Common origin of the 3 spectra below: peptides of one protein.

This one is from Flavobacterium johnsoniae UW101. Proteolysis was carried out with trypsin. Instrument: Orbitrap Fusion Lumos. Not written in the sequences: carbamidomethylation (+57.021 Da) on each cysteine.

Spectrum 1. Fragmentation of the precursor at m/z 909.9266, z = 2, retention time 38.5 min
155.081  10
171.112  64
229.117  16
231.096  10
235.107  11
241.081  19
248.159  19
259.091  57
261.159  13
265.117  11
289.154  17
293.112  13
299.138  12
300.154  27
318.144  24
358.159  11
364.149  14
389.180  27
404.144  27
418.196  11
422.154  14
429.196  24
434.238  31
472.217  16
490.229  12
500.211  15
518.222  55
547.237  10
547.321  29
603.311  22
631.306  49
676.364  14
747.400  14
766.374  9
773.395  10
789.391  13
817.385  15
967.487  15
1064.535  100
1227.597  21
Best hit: AVEEYYPGYAELWTK
Match confidence: 99%
What each peak is:
- 171.112: b2
- 248.159: y2
- 300.154: b3
- 318.144: internal-YPG
- 358.159: internal-VEE
- 364.149: internal-YAE
- 389.180: internal-PGYA
- 404.144: internal-EEY-H2O
- 422.154: internal-EEY
- 429.196: b4
- 434.238: y3
- 518.222: internal-PGYAE
- 547.321: y4
- 631.306: internal-PGYAEL
- 676.364: y5
- 747.400: y6
- 967.487: y8
- 1064.535: y9
- 1227.597: y10

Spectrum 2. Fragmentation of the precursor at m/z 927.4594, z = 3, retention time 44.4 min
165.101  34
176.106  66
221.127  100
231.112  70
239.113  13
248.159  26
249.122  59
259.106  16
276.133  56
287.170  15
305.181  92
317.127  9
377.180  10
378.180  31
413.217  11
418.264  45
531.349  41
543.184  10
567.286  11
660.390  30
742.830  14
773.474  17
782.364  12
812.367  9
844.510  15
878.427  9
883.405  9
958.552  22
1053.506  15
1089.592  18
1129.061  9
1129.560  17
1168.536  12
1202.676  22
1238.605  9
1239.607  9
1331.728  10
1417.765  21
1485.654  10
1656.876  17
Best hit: FTFQMDNAGLTHSQLMNAIELIGTK
Match confidence: 99%
What each peak is:
- 221.127: a2
- 231.112: b2-H2O
- 239.113: internal-TH
- 248.159: y2
- 249.122: b2
- 276.133: internal-FQ
- 287.170: y3-H2O
- 305.181: y3
- 317.127: internal-MNA
- 377.180: internal-TFQ
- 378.180: b3-H2O
- 418.264: y4
- 531.349: y5
- 660.390: y6
- 773.474: y7
- 844.510: y8
- 958.552: y9
- 1089.592: y10
- 1129.061: y21^2
- 1129.560: y21^2+i
- 1202.676: y11
- 1238.605: b22^2
- 1417.765: y13

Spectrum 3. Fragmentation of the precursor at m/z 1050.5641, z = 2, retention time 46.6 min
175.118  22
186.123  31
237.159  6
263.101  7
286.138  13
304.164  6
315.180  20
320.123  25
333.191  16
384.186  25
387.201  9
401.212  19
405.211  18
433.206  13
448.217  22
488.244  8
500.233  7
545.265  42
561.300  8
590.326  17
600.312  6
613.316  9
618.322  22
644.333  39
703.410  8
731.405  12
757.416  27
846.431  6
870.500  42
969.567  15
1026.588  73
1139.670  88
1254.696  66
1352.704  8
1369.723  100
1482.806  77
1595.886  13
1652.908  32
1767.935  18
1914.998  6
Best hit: GKFDGLIDDLGVLIVGSPER
Match confidence: 99%
What each peak is:
- 175.118: y1
- 186.123: b2
- 263.101: internal-FD
- 286.138: internal-DGL
- 304.164: y2
- 315.180: b3-H2O
- 320.123: internal-FDG
- 333.191: b3
- 384.186: y3-NH3
- 401.212: y3
- 433.206: internal-FDGL
- 448.217: b4
- 488.244: y4
- 545.265: y5
- 590.326: a6
- 600.312: b6-H2O
- 618.322: b6
- 644.333: y6
- 703.410: a7
- 731.405: b7
- 757.416: y7
- 846.431: b8
- 870.500: y8
- 969.567: y9
- 1026.588: y10
- 1139.670: y11
- 1254.696: y12
- 1352.704: y13-NH3
- 1369.723: y13
- 1482.806: y14
- 1595.886: y15
- 1652.908: y16
- 1767.935: y17
- 1914.998: y18

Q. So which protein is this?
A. Luciferase family protein (Fjoh_3319, A5FEN1).

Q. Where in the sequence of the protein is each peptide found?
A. AVEEYYPGYAELWTK (244-258), GKFDGLIDDLGVLIVGSPER (271-290), FTFQMDNAGLTHSQLMNAIELIGTK (308-332).

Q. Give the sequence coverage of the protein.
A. 60 of 340 residues, which is 18%.